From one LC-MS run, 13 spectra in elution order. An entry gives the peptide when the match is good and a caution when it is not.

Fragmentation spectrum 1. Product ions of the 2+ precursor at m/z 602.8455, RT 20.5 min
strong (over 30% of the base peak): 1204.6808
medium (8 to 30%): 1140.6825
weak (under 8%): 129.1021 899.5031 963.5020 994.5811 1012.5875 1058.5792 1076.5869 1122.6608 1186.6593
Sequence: KLSSPRGGM(ox)KK
Reliability: highly likely, 90%
Could also be: -
Peaks accounted for: 963.50: y9, 1076.59: y10, 1058.58: b10, 129.10: y1-H2O, 899.50: y9-CH4SO, 1012.59: y10-CH4SO, 994.58: b10-CH4SO, 1204.68: prec

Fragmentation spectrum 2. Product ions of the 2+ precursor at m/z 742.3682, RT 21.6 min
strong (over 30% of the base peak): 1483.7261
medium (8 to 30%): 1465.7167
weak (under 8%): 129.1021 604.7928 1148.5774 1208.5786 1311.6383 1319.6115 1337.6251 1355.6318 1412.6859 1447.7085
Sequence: ATYSYRHGSGKEK
Reliability: highly likely, 90%
Could also be: -
Peaks accounted for: 1148.58: y10, 1311.64: y11, 1412.69: y12, 1208.58: b11, 604.79: b11 2+, 1337.63: b12, 129.10: y1-H2O, 1319.61: b12-H2O, 1483.73: prec

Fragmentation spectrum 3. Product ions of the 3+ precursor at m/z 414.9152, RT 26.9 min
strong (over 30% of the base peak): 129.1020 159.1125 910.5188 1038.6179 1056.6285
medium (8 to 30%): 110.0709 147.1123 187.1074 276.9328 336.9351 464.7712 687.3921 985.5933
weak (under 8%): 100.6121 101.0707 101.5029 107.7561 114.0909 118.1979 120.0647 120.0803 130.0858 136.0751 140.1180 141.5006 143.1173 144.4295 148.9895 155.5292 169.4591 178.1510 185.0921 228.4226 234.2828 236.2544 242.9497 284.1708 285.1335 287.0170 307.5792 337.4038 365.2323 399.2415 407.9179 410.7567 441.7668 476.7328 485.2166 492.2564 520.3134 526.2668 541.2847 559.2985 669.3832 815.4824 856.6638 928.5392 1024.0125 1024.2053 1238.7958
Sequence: SVAGLKKQFHK
Reliability: almost certain, 99%
Could also be: -
Peaks accounted for: 147.11: y1, 284.17: y2, 559.30: y4, 687.39: y5, 815.48: y6, 985.59: y8, 1056.63: y9, 187.11: b2, 129.10: y1-H2O, 130.09: y1-NH3, 541.28: y4-H2O, 159.11: a2, 285.13: internal FH, 101.07: imm(Q), 110.07: imm(H), 120.08: imm(F)

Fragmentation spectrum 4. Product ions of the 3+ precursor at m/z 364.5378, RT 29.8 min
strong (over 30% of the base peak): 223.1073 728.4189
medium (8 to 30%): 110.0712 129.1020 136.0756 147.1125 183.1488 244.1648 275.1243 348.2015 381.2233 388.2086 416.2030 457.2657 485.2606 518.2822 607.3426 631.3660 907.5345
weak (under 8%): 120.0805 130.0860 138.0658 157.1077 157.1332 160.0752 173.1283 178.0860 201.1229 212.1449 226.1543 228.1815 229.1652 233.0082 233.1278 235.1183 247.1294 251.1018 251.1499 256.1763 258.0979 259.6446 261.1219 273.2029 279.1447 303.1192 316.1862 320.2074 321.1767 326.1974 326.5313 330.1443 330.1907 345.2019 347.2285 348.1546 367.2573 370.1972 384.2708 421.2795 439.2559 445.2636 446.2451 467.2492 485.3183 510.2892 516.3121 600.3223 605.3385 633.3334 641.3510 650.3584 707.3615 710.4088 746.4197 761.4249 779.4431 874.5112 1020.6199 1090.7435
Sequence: ISYPLHHPK
Reliability: almost certain, 99%
Could also be: -
Peaks accounted for: 147.11: y1, 244.16: y2, 381.22: y3, 518.28: y4, 259.64: y4 2+, 631.37: y5, 316.19: y5 2+, 728.42: y6, 446.25: y7 2+, 201.12: b2, 129.10: y1-H2O, 130.09: y1-NH3, 226.15: y2-H2O, 173.13: a2, 330.14: internal SYP-H2O, 348.15: internal SYP, 348.20: internal PLH, 388.21: internal LHH, 485.26: internal PLHH, 110.07: imm(H), 136.08: imm(Y)

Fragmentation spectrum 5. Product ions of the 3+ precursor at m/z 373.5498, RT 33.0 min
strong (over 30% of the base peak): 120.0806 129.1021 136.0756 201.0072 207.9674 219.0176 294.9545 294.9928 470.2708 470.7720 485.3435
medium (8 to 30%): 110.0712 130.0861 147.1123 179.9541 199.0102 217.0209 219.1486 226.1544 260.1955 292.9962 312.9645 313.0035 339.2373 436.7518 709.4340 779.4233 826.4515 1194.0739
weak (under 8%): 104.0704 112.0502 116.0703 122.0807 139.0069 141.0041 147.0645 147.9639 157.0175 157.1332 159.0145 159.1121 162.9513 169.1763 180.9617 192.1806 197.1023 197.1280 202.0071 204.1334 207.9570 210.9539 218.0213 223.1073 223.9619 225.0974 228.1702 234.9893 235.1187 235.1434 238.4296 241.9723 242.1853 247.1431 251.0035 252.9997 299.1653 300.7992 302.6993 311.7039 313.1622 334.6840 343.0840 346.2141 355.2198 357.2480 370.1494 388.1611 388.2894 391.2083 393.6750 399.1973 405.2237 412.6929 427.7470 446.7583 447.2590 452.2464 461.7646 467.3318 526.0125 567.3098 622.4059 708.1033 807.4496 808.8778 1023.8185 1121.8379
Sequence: FVYSHPKLK
Reliability: almost certain, 99%
Could also be: -
Peaks accounted for: 147.11: y1, 260.20: y2, 388.29: y3, 485.34: y4, 622.41: y5, 311.70: y5 2+, 709.43: y6, 355.22: y6 2+, 436.75: y7 2+, 247.14: b2, 129.10: y1-H2O, 130.09: y1-NH3, 242.19: y2-H2O, 467.33: y4-H2O, 346.21: y6-H2O 2+, 427.75: y7-H2O 2+, 219.15: a2, 339.24: internal PKL, 370.15: internal YSH-H2O, 388.16: internal YSH, 110.07: imm(H), 120.08: imm(F), 136.08: imm(Y)

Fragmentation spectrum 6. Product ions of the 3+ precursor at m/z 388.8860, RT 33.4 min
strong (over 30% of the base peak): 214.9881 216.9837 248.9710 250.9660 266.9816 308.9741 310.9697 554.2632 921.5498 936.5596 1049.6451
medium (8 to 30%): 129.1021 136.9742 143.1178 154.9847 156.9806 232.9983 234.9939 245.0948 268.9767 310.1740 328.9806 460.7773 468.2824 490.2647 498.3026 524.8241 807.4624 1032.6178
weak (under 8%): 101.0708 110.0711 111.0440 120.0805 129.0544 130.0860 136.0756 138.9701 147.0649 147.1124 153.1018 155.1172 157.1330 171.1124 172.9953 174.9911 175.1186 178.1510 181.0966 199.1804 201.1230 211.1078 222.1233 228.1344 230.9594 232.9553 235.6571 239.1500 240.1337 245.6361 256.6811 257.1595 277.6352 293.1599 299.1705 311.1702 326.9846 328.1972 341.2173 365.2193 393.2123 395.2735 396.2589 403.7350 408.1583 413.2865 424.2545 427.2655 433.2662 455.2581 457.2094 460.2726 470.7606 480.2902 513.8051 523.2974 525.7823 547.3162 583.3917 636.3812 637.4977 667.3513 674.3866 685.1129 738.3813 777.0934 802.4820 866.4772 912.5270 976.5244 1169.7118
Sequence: AVQKAIPM(ox)YK
Reliability: highly likely, 90%
Could also be: -
Peaks accounted for: 147.11: y1, 310.17: y2, 457.21: y3, 554.26: y4, 277.64: y4 2+, 667.35: y5, 738.38: y6, 866.48: y7, 171.11: b2, 299.17: b3, 427.27: b4, 498.30: b5, 129.10: y1-H2O, 130.09: y1-NH3, 393.21: y3-CH4SO, 490.26: y4-CH4SO, 245.64: y4-CH4SO 2+, 674.39: y6-CH4SO, 802.48: y7-CH4SO, 153.10: b2-H2O, 480.29: b5-H2O, 143.12: a2, 101.07: imm(Q), 136.08: imm(Y)

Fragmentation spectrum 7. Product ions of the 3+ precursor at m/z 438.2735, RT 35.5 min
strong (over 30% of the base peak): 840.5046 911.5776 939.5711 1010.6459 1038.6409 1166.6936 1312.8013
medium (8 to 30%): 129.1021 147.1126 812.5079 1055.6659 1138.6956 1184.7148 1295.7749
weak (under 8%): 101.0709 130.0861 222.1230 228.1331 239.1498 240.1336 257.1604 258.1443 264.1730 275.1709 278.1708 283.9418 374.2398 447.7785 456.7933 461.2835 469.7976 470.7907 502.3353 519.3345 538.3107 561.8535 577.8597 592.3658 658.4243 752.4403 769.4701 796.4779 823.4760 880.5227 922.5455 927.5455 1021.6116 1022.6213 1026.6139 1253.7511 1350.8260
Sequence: RIRELTAVVQK
Reliability: almost certain, 99%
Could also be: -
Peaks accounted for: 147.11: y1, 275.17: y2, 374.24: y3, 278.17: b4 2+, 769.47: b6, 840.50: b7, 939.57: b8, 1038.64: b9, 1166.69: b10, 129.10: y1-H2O, 130.09: y1-NH3, 257.16: y2-H2O, 258.14: y2-NH3, 1138.70: y10-H2O, 538.31: b4-NH3, 752.44: b6-NH3, 823.48: b7-NH3, 922.55: b8-NH3, 461.28: b8-H2O 2+, 1021.61: b9-NH3, 812.51: a7, 911.58: a8, 1010.65: a9, 1312.80: prec, 228.13: internal VQ, 101.07: imm(Q), 1022.62: b9-NH3 isotope

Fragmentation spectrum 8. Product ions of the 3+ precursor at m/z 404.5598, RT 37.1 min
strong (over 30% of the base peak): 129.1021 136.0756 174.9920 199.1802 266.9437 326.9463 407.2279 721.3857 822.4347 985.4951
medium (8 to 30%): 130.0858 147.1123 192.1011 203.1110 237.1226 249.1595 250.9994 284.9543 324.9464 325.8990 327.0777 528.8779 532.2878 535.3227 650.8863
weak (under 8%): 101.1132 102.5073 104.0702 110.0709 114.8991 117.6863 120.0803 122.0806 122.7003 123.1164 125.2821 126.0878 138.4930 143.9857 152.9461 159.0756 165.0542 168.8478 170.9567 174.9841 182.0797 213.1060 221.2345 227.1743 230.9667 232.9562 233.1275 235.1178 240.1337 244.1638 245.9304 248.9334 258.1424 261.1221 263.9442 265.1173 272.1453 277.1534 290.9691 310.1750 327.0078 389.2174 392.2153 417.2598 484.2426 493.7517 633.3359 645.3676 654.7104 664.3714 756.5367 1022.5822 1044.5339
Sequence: IIYTGEKPYK
Reliability: almost certain, 99%
Could also be: -
Peaks accounted for: 147.11: y1, 310.18: y2, 407.23: y3, 535.32: y4, 721.39: y6, 822.43: y7, 985.50: y8, 227.17: b2, 129.10: y1-H2O, 130.09: y1-NH3, 389.22: y3-H2O, 484.24: y8-H2O 2+, 199.18: a2, 159.08: internal TG, 233.13: internal PY-CO, 237.12: internal YT-CO, 240.13: internal EK-H2O, 249.16: internal IY-CO, 258.14: internal EK, 261.12: internal PY, 265.12: internal YT, 277.15: internal IY, 136.08: imm(Y)

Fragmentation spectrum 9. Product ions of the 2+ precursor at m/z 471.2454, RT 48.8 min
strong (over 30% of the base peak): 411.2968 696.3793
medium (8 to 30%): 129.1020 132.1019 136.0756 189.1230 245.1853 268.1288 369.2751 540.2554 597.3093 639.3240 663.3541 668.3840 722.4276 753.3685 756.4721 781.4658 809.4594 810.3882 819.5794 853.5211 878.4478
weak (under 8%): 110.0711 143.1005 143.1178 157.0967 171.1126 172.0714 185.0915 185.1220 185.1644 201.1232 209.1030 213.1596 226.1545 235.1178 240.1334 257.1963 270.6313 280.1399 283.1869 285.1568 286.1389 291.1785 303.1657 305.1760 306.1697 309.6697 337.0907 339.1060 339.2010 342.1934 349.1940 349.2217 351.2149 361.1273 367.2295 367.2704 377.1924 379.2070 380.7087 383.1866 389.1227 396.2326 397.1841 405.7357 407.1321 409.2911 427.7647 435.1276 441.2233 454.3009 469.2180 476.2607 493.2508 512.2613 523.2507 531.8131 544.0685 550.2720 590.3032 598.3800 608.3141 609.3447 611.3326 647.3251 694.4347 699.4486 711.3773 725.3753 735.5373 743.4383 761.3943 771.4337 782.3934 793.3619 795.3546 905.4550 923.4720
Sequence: YPHAAVNGL
Reliability: almost certain, 99%
Could also be: -
Peaks accounted for: 132.10: y1, 189.12: y2, 303.17: y3, 469.22: b4, 540.26: b5, 270.63: b5 2+, 639.32: b6, 753.37: b7, 810.39: b8, 171.11: y2-H2O, 285.16: y3-H2O, 286.14: y3-NH3, 761.39: y8-NH3, 793.36: b8-NH3, 397.18: b8-NH3 2+, 441.22: a4, 512.26: a5, 611.33: a6, 725.38: a7, 782.39: a8, 110.07: imm(H), 136.08: imm(Y)

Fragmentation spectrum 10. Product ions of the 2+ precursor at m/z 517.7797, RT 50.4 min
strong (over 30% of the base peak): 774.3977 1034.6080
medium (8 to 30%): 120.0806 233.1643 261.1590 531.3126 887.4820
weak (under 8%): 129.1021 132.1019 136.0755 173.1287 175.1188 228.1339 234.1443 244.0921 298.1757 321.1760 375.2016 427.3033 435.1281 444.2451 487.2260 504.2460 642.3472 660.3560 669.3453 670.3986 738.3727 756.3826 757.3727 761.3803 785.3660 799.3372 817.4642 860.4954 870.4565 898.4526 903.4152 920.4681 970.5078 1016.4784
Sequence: FLNEPLSSK
Reliability: almost certain, 99%
Could also be: -
Peaks accounted for: 234.14: y2, 321.18: y3, 531.31: y5, 660.36: y6, 774.40: y7, 887.48: y8, 444.25: y8 2+, 261.16: b2, 375.20: b3, 504.25: b4, 129.10: y1-H2O, 642.35: y6-H2O, 756.38: y7-H2O, 757.37: y7-NH3, 870.46: y8-NH3, 233.16: a2, 228.13: internal LN, 244.09: internal NE, 298.18: internal PLS, 120.08: imm(F)

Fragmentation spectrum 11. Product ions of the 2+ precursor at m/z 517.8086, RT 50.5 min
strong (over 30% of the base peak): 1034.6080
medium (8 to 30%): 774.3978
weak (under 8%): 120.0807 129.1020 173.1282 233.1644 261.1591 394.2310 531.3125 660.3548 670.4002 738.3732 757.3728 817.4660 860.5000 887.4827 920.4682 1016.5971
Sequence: SLFSGRLVR
Reliability: about even, 60%
Could also be: none of these [about even, 40%]
Peaks accounted for: 860.50: b8, 670.40: y6-NH3, 817.47: y7-NH3, 173.13: a2, 1034.61: prec, 120.08: imm(F)
Probable second peptide in the scan: FLNEPLSSK, charge 2, m/z 517.78; its peaks: 261.16: b2, 531.31: y5, 660.35: y6, 774.40: y7, 887.48: y8

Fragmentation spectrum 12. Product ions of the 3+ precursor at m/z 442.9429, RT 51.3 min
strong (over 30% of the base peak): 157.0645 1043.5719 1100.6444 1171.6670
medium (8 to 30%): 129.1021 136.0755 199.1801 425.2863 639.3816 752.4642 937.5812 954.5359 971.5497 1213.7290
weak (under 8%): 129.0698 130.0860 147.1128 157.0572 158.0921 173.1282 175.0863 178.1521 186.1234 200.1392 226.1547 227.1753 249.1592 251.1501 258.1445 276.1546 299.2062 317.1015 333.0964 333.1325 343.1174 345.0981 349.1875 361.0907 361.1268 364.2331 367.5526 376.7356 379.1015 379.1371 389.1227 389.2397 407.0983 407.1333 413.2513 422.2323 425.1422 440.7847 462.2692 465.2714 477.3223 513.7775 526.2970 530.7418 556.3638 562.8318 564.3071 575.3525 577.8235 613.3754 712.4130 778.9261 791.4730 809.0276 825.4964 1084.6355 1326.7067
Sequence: ILYGKIIHLEK
Reliability: almost certain, 99%
Could also be: -
Peaks accounted for: 147.11: y1, 276.15: y2, 389.24: y3, 526.30: y4, 639.38: y5, 752.46: y6, 376.74: y6 2+, 440.78: y7 2+, 937.58: y8, 1100.64: y9, 367.55: y9 3+, 1213.73: y10, 227.18: b2, 575.35: b5, 129.10: y1-H2O, 130.09: y1-NH3, 258.14: y2-H2O, 199.18: a2, 299.21: internal GKI, 349.19: internal YGK, 364.23: internal IIH, 462.27: internal LYGK, 136.08: imm(Y)

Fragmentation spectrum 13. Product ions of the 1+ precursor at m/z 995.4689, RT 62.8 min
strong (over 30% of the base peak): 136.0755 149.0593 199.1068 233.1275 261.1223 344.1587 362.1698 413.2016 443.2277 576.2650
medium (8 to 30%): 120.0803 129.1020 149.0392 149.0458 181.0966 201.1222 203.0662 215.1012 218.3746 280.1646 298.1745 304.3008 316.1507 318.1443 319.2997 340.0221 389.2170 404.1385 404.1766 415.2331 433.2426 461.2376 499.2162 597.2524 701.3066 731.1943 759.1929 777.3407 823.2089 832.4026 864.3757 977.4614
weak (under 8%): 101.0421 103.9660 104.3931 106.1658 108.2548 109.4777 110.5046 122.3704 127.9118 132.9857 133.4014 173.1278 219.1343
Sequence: YPTVDSNSL
Reliability: almost certain, 99%
Could also be: -
Peaks accounted for: 219.13: y2, 832.40: y8, 261.12: b2, 362.17: b3, 461.24: b4, 576.27: b5, 777.34: b7, 864.38: b8, 201.12: y2-H2O, 443.23: b4-H2O, 233.13: a2, 433.24: a4, 977.46: prec-H2O, 280.16: internal PTV-H2O, 298.17: internal PTV, 316.15: internal TVD, 404.14: internal DSNS, 413.20: internal PTVD, 136.08: imm(Y)

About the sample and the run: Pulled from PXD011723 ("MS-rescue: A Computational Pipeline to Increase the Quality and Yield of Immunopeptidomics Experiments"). The material is from Homo sapiens. Immunopeptidomics of the Jurkat T-cell leukemia line, in which HLA class I peptides were isolated after cell lysis with different detergents at concentrations above or below their critical micelle concentration. The data serve to test a computational pipeline that refines peptide-spectrum assignment using the HLA allele binding specificities of the cell line. These peptides were analyzed without prior protease digestion. Instrument for these spectra: Orbitrap Fusion Lumos.